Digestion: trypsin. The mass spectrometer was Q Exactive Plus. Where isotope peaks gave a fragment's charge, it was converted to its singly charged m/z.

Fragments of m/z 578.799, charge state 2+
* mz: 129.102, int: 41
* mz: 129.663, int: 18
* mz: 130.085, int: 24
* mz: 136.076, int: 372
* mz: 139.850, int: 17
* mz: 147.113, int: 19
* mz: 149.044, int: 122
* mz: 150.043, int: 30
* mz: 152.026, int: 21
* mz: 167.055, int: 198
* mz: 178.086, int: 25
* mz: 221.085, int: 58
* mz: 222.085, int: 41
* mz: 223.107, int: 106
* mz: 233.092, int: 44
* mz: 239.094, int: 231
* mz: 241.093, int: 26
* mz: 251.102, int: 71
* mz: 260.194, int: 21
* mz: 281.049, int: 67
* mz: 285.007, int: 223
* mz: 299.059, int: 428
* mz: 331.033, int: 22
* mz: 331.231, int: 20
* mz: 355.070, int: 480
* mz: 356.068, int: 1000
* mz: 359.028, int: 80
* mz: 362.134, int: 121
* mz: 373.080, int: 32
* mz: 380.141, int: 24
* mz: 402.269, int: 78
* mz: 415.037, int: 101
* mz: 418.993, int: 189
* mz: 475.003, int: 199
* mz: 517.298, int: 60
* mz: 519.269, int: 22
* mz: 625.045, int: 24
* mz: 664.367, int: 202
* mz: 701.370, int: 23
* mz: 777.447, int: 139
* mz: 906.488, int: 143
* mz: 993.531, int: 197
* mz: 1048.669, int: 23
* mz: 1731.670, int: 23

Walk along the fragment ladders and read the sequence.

The precursor is at m/z 578.799, its charge is 2+, and its neutral mass is 1155.583 Da.

Start at 19.018 (water plus a proton) and follow the y series from the C-terminus:
y1 147.113: +128.095 = K
y2 260.194: +113.081 = L/I
y3 331.231: +71.037 = A
y4 402.269: +71.038 = A
y5 517.298: +115.029 = D
y6 664.367: +147.069 = F
y7 777.447: +113.080 = L/I
y8 906.488: +129.041 = E
y9 993.531: +87.043 = S
From: last y ion; to: whole peptide (MH+); difference: 163.06 = Y

b series, read from the N-terminus, beginning at a proton (1.007):
b2 251.102: +250.095 = tentatively C + F, or S + Y, order unknown
b3 380.141: +129.039 = E

The peptide that matches is YSEIFDAALK, with a calculated mass of 1155.581 Da. The steps do not tell L from I, so the letters chosen there are not shown by the ladders.

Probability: 0.99
Peak identities:
y1-H2O	129.102
y1-NH3	130.085
imm. Y	136.076
y1	147.113
a2	223.107
b2-H2O	233.092
b2	251.102
y2	260.194
y3	331.231
b3-H2O	362.134
b3	380.141
y4	402.269
y5	517.298
y6	664.367
y7	777.447
y8	906.488
y9	993.531